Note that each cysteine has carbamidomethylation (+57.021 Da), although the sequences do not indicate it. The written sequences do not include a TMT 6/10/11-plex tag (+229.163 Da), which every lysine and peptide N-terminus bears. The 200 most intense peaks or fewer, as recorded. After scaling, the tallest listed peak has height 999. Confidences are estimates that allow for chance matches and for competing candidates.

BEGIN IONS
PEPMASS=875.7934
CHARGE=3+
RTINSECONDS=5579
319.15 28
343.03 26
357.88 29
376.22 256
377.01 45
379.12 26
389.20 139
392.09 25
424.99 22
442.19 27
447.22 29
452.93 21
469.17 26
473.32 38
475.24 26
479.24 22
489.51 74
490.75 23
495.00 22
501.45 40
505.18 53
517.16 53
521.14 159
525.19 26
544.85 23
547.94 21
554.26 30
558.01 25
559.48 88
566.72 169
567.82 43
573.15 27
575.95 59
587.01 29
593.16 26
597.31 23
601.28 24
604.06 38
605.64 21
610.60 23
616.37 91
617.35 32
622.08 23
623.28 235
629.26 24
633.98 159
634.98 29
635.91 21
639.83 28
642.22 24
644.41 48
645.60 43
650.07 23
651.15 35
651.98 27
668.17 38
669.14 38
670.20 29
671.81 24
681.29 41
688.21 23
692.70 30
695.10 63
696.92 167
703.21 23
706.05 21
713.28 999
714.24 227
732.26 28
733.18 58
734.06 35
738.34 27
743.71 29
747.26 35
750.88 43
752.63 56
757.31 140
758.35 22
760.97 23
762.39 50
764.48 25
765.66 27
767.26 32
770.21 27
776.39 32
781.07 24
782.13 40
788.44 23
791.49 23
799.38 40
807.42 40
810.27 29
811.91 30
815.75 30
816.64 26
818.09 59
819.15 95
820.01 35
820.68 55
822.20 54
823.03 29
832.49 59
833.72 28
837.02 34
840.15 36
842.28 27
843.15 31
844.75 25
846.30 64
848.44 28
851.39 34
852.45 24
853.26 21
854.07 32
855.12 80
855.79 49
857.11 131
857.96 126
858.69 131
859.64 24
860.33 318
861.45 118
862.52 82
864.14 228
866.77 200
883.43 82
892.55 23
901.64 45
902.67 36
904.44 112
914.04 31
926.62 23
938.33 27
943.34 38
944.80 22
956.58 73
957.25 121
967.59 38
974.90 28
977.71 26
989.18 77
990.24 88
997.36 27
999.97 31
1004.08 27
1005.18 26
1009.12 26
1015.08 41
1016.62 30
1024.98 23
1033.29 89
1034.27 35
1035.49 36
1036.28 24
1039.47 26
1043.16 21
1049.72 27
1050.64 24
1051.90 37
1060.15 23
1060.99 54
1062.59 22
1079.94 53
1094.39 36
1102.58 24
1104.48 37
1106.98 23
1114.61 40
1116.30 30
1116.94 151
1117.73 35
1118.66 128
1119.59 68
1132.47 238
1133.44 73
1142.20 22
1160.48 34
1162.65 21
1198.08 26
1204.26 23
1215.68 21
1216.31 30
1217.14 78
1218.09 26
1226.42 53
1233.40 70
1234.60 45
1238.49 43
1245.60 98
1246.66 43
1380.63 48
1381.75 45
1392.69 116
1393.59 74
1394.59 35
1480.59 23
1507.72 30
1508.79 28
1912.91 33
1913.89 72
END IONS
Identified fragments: 389.20: y3; 616.37: y6; 713.28: y7; 860.33: y8; 1380.63: y12; 757.31: b5; 904.44: b6; 1132.47: b8; 566.72: b8²⁺; 1245.60: b9; 623.28: b9²⁺; 1392.69: b10; 696.92: b10²⁺; 1507.72: b11; 819.15: b12²⁺; 883.43: b13²⁺; 1912.91: b14; 957.25: b14²⁺; 559.48: y10²⁺ or y5; 714.24: y7 13C; 758.35: b5 13C; 1133.44: b8 13C; 1246.66: b9 13C; 1381.75: y12 13C; 1393.59: b10 13C; 1508.79: b11 13C
Rank 1: EADVLFEVLFDEEFPGGLTIR
Assignment confidence: almost certain, 99%
Modified residues: only the fixed ones | Chemical formula: C119[13C]4H186N25[15N]O37 | Precursor error: +0.3 ppm | Bonds covered: 11 of 20 | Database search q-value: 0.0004 | Measured neutral mass: 2624.358 Da | Residues the ladder does not order: E1-L5, E7-V8, G16-L18, T19-R21

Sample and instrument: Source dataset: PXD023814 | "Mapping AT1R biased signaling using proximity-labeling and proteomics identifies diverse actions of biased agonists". The sample was taken from Homo sapiens. Sample conditions: material: cells (streptavidin-enriched proximity-labeled proteins); genotype: doxycycline-inducible AT1R-APEX overexpression; extract: biotin-streptavidin enrichment; method: TMT multiplexed labeling, Orbitrap. Enzyme: trypsin. Fragmented by CID. MS2 resolution: low (0.5 m/z tolerance).